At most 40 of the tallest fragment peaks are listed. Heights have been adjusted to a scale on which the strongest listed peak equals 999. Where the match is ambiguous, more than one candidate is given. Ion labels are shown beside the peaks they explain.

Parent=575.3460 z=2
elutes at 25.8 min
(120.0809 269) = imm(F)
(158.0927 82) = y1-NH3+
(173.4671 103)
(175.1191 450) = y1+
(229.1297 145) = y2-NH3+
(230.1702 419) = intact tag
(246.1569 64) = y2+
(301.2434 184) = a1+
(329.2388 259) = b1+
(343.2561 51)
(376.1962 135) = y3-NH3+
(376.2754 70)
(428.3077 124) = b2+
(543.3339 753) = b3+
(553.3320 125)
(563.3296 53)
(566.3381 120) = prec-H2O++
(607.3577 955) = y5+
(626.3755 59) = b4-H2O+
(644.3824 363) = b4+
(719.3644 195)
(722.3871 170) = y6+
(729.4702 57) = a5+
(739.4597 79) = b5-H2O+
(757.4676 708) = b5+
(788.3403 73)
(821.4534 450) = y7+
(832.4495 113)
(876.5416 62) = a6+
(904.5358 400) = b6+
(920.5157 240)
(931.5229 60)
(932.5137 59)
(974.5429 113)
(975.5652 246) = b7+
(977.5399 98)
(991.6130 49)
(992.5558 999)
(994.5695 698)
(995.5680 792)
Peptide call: (tmt)-VVDTLFAR - 99%
Modifications: a TMT 6/10/11-plex tag on the N-terminus
Formula: C50[13C]4H89N12[15N]O14
Calculated monoisotopic mass: 1148.6756 Da
Intensity explained: 63%
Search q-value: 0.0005
Protein match: Uncharacterized protein (CHLRE_02g097650v5, A8I274)
Protein positions: 408-415
Order taken from the database: none

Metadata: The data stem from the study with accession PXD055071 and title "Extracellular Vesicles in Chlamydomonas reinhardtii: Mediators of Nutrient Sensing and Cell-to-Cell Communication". Organism of origin: Chlamydomonas reinhardtii. Cells grown in TAP or nitrogen-free TAP under continuous light at 25 °C; extracellular vesicles isolated from culture medium and proteins analysed by LC-MS/MS on an Orbitrap Fusion. Experimental condition: material: extracellular vesicles from culture medium. Protein digestion was performed with trypsin. The measurements used Orbitrap Fusion as the mass spectrometer and HCD for fragmentation.